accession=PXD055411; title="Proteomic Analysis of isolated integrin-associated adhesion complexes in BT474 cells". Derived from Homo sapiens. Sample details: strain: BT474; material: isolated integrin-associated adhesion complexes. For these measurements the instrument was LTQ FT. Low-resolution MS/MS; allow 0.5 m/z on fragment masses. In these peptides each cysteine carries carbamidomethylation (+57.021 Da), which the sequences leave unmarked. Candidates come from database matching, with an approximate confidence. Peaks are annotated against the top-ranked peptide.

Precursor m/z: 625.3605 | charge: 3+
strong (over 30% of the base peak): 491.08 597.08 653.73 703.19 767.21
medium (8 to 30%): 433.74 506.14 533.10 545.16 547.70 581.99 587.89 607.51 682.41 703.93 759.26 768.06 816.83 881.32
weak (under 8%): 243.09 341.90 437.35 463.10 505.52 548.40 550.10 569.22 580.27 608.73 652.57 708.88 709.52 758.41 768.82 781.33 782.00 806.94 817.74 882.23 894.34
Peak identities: 767.21 [y14++]; 653.73 [y12++]; 703.19 [y13++]; 597.08 [y11++]; 491.08 [y9++]; 816.83 [y15++]; 547.70 [y10++]; 881.32 [y16++]; 433.74 [y8++]; 587.89 [y16+++ or y11-H2O++]; 682.41 [b6]; 781.33 [b7]; 894.34 [b8]; 708.88 [b13++]; 569.22 [b5]; 243.09 [b2]
Likeliest peptide: P[+15.9949]EVQVLVLDGRGHLLGR
Estimated probability: 99%
Chemical formula: C82H140N26O24 | Mass error: +3.4 ppm | Bond coverage: 10 of 16 | Stretches of unproven order: G10-H13, L14-R17